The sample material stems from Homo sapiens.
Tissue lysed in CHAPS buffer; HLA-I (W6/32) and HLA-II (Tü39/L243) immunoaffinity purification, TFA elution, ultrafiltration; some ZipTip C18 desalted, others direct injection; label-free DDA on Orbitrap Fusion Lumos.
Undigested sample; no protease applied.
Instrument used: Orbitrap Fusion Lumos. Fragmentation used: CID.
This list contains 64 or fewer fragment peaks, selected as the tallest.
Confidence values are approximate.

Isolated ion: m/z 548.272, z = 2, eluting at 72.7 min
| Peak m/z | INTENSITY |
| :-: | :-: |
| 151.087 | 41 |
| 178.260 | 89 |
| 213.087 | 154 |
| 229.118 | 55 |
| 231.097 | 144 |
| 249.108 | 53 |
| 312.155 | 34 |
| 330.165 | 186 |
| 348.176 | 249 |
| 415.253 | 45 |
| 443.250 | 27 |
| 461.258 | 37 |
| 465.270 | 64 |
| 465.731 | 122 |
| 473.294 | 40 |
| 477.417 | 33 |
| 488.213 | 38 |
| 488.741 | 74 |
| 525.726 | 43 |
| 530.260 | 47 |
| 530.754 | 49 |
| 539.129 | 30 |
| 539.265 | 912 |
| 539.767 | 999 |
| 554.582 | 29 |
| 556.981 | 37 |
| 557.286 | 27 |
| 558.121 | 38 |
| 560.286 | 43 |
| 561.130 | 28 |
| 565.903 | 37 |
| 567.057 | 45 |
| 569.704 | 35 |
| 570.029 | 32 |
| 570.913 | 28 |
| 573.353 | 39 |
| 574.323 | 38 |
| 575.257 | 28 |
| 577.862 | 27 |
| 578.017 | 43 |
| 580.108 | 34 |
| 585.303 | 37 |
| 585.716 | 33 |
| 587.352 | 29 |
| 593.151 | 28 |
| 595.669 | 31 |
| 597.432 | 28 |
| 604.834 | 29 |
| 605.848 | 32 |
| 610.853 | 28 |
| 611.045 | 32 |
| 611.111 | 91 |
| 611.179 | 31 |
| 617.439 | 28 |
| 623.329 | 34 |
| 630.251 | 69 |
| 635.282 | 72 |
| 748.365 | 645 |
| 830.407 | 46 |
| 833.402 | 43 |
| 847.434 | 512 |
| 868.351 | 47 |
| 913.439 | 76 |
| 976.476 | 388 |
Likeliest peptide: FPNEFIVET
How sure: 0.99
Modified residues: none
Matched intensity: 67%
Bond coverage: 5 of 8
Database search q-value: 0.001
Observed mass: 1094.529 Da
Order taken from the database: F1-E4
Interpreted peaks:
mz,ion
249.108,y2 +ET
348.176,y3 +V
461.258,y4 +I
488.213,b4
635.282,b5 +F
748.365,b6 +I
847.434,b7 +V
976.476,b8 +E
231.097,y2-H2O
330.165,y3-H2O
443.250,y4-H2O
833.402,y7-H2O
830.407,b7-NH3
539.265,precursor-H2O^2
229.118,internal-VE
539.767,precursor-H2O^2 iso1